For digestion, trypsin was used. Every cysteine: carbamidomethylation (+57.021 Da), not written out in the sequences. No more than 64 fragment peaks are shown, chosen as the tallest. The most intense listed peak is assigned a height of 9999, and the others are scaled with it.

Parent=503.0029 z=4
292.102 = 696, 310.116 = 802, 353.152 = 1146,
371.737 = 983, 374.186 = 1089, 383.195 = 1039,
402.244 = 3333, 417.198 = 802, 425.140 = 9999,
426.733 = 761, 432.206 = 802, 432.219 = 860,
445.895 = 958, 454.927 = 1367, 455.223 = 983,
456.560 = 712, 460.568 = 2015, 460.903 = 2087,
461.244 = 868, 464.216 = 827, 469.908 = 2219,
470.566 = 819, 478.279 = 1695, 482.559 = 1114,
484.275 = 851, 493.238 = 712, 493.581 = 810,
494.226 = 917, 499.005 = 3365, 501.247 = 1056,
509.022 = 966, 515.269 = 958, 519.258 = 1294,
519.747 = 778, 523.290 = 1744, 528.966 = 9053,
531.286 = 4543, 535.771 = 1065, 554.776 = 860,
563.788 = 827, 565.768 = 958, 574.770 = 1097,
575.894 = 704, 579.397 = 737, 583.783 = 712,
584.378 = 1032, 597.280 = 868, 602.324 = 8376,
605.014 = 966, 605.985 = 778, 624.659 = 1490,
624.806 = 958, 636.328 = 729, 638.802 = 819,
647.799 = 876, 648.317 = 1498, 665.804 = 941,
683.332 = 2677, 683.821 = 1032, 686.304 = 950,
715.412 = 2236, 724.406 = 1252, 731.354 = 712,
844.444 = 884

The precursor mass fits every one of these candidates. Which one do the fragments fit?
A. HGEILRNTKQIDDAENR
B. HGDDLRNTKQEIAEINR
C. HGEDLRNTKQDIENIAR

Pick B, HGDDLRNTKQEIAEINR. Matches (b and y ions) = 3 for A, 14 for B and 6 for C.

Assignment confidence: probable, 90%
Ion assignments:
| m/z | ion |
|---|---|
| 402.244 | y3 |
| 531.286 | y4 |
| 602.324 | y5 |
| 715.412 | y6 |
| 844.444 | y7 |
| 528.966 | y13(3+) |
| 624.659 | y16(3+) |
| 310.116 | b3 |
| 425.140 | b4 |
| 519.258 | b9(2+) |
| 647.799 | b11(2+) |
| 432.206 | b11(3+) |
| 469.908 | b12(3+) |
| 493.581 | b13(3+) |
| 292.102 | b3-H2O |
| 574.770 | b10-NH3(2+) |
| 638.802 | b11-H2O(2+) |
| 731.354 | b13-NH3(2+) |